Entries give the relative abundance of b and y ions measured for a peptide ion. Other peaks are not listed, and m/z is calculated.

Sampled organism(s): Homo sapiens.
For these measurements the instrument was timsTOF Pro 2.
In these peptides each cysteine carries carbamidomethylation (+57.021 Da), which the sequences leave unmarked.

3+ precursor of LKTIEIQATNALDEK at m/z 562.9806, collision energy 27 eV
(242.186,284) b2+
(276.155,738) y2+
(343.234,681) b3+
(391.182,420) y3+
(395.701,999) y7++
(504.266,818) y4+
(575.304,114) y5+
(585.361,386) b5+
(592.338,114) b11++
(689.346,284) y6+
(698.445,511) b6+
(790.394,125) y7+
(826.503,114) b7+
(861.431,851) y8+
(897.540,114) b8+
(998.588,715) b9+
(1411.779,114) b13+

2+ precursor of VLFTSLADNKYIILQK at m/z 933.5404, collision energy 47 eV
(213.160,999) b2+
(275.171,767) y2+
(388.255,662) y3+
(461.276,720) b4+
(501.340,325) y4+
(548.308,453) b5+
(614.424,116) y5+
(661.392,709) b6+
(1019.625,244) y8+
(1205.689,244) y10+
(1252.657,616) b11+
(1318.773,232) y11+
(1365.741,116) b12+
(1405.805,139) y12+
(1478.825,116) b13+

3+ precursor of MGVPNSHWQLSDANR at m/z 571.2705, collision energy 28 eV
(288.138,179) b3+
(360.199,999) y3+
(475.226,85) y4+
(495.244,401) y8++
(499.233,171) b5+
(562.258,393) y5+
(563.773,230) y9++
(607.289,495) y10++
(619.293,85) b11++
(664.311,589) y11++
(675.342,188) y6+
(712.837,546) y12++
(762.371,316) y13++
(790.882,94) y14++
(803.401,487) y7+
(989.480,85) y8+
(1126.539,333) y9+
(1213.571,341) y10+
(1424.667,85) y12+

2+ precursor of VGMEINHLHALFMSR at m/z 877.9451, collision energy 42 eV
(288.138,308) b3+
(393.191,358) y3+
(417.180,863) b4+
(530.264,271) b5+
(540.260,654) y4+
(653.344,271) y5+
(724.381,579) y6+
(781.366,419) b7+
(861.440,999) y7+
(894.450,567) b8+
(974.524,604) y8+
(1031.509,321) b9+
(1102.546,567) b10+
(1111.583,456) y9+
(1215.630,469) b11+
(1225.626,123) y10+
(1338.710,123) y11+
(1580.771,382) b14+

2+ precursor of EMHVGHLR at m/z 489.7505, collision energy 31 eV
(288.203,235) y2+
(398.149,999) b3+
(425.262,267) y3+
(482.283,684) y4+
(497.218,118) b4+
(554.239,139) b5+
(581.352,892) y5+
(691.298,155) b6+
(718.411,726) y6+
(804.382,171) b7+

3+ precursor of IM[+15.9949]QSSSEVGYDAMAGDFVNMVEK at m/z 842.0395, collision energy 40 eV
(389.185,452) b3+
(476.217,714) b4+
(506.264,571) y4+
(519.750,678) y9++
(555.268,488) y10++
(620.307,285) y5+
(719.376,999) y6+
(779.324,856) b7+
(866.444,725) y7+
(878.392,725) b8+
(935.414,131) b9+
(981.471,274) y8+
(1038.492,119) y9+
(1109.530,511) y10+
(1240.570,452) y11+
(1284.541,476) b12+
(1311.607,428) y12+
(1426.634,131) y13+
(1589.697,274) y14+

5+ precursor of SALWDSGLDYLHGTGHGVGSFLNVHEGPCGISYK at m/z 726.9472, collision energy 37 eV
(397.208,864) y3+
(441.213,635) y8++
(458.240,718) b4+
(567.314,395) y5+
(573.267,260) b5+
(574.264,114) y10++
(623.798,114) y11++
(680.819,354) y12++
(727.344,312) y6+
(737.361,125) y13++
(787.368,437) b15++
(824.397,281) y7+
(854.412,333) y15++
(881.419,354) y8+
(882.922,801) y16++
(945.431,135) b9+
(962.453,999) b19++
(1010.461,531) y9+
(1108.495,239) b10+
(1108.531,260) y21++
(1137.042,458) y22++
(1147.520,427) y10+
(1205.572,822) y23++
(1343.645,510) y25++
(1360.631,104) y12+
(1375.651,697) b26++

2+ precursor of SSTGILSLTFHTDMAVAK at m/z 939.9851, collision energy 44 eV
(317.218,140) y3+
(333.140,548) b4+
(388.255,376) y4+
(446.225,569) b5+
(519.296,107) y5+
(559.309,516) b6+
(634.323,494) y6+
(646.341,419) b7+
(735.371,505) y7+
(759.425,140) b8+
(860.472,118) b9+
(872.429,140) y8+
(1019.498,623) y9+
(1120.546,516) y10+
(1144.600,226) b11+
(1233.630,999) y11+
(1245.647,709) b12+
(1320.662,505) y12+
(1360.674,107) b13+
(1433.746,269) y13+
(1491.715,107) b14+
(1562.752,107) b15+
(1603.851,118) y15+
(1661.820,226) b16+

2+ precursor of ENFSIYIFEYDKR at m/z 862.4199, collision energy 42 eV
(303.214,535) y2+
(391.161,428) b3+
(478.193,874) b4+
(581.304,874) y4+
(857.415,785) y6+
(867.425,678) b7+
(970.499,785) y7+
(1133.563,624) y8+
(1333.679,999) y10+
(1480.747,178) y11+

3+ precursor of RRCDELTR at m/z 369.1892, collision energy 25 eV
(276.167,615) y2+
(294.637,845) b4++
(359.158,538) b5++
(389.251,999) y3+
(473.240,999) b3+
(518.293,999) y4+
(793.351,256) y6+

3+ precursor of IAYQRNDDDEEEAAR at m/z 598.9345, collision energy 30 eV
(317.193,359) y3+
(446.236,757) y4+
(575.278,476) y5+
(660.277,265) y11++
(704.321,382) y6+
(724.306,429) y12++
(805.838,414) y13++
(841.356,999) y14++
(1091.475,156) b9+

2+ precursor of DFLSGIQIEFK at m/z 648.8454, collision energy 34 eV
(263.103,460) b2+
(294.181,365) y2+
(376.187,460) b3+
(423.224,777) y3+
(463.219,412) b4+
(520.240,587) b5+
(633.324,349) b6+
(664.366,666) y5+
(834.472,190) y7+
(921.504,333) y8+
(1034.588,999) y9+

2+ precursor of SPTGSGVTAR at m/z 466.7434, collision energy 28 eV
(430.193,247) b5+
(503.294,577) y5+
(647.347,887) y7+
(687.331,116) b8+
(748.395,999) y8+
(758.368,112) b9+
(845.448,145) y9+

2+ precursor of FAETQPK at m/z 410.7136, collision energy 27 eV
(219.113,568) b2+
(244.166,851) y2+
(372.224,999) y3+
(449.203,318) b4+
(473.272,693) y4+
(602.314,295) y5+
(673.352,726) y6+